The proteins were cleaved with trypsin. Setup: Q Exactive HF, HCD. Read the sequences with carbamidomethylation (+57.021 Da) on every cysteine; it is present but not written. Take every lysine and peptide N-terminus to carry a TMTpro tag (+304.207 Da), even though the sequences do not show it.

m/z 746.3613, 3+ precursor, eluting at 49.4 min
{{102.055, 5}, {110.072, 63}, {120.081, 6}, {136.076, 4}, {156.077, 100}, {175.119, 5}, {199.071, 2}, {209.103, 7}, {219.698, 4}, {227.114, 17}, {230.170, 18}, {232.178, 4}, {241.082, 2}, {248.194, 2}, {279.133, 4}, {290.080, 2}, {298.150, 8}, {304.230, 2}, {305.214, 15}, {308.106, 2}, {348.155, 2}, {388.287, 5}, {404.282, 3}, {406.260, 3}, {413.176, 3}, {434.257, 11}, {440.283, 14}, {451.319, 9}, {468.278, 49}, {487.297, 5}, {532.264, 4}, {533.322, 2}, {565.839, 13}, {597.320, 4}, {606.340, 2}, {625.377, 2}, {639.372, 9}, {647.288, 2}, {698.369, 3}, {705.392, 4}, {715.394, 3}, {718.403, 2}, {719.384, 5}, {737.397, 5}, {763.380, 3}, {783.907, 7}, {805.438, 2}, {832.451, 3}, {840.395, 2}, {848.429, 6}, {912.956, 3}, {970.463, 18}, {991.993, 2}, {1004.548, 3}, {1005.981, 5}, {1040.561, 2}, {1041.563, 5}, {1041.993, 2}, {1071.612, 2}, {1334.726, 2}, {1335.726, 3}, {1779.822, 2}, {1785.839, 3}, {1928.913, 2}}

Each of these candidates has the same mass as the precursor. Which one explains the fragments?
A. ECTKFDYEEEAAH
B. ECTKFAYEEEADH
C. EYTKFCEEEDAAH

C: EYTKFCEEEDAAH. b and y ions with a match: 6 for A, 2 for B and 15 for C.

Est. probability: 99%
Explained peaks: {"y1": 156.077, "Imm-H": 110.072, "b10++": 970.463, "y2": 227.114, "tag ion": 305.214, "b4++": 565.839, "b1": 434.257, "b5++": 639.372, "y3": 298.150, "b7++": 783.907, "y2-H2O": 209.103, "Imm-F": 120.081, "b8++": 848.429, "b11++": 1005.981, "Imm-E": 102.055, "b6++": 719.384, "b2": 597.320, "Imm-Y": 136.076, "y4": 413.176, "b3": 698.369, "a1": 406.260, "b9++": 912.956, "int(CE)": 290.080, "int(FC)": 308.106}